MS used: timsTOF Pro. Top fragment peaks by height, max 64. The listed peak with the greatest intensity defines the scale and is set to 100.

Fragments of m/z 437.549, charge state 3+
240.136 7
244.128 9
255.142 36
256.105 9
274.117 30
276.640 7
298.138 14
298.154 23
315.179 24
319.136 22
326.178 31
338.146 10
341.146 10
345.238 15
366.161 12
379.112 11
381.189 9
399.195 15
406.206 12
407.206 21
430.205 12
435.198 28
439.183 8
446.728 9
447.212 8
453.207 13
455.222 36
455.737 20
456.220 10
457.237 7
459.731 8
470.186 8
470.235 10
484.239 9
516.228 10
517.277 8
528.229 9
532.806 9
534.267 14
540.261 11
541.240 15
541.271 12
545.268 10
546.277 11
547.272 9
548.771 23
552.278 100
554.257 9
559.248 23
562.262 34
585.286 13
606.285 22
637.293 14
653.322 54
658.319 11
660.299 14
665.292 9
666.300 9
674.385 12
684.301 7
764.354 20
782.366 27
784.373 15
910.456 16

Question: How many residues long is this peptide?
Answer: Number of residues: 11.

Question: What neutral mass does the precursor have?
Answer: 1309.625 Da [(m/z − 1.00728) × 3].

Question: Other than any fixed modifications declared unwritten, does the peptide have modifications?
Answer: No, none to report.

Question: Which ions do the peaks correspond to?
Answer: 255.142 is y2; 276.640 is y5²⁺; 298.138 is int(PEA); 315.179 is int(WK); 326.178 is y3; 338.146 is int(EAH); 430.205 is int(DWK); 435.198 is int(PEAH); 446.728 is y8-H2O²⁺; 447.212 is y8-NH3²⁺; 455.222 is y4; 455.737 is y8²⁺; 534.267 is y5-H2O; 540.261 is y9-NH3²⁺; 545.268 is int(WKET); 548.771 is y9²⁺; 552.278 is y5; 559.248 is int(DWKE); 606.285 is y10²⁺; 653.322 is y6; 658.319 is b5; 764.354 is y7-H2O; 782.366 is y7; 910.456 is y8

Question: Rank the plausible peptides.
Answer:
  VDWKETPEAHV (near certain)

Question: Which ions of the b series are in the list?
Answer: b5.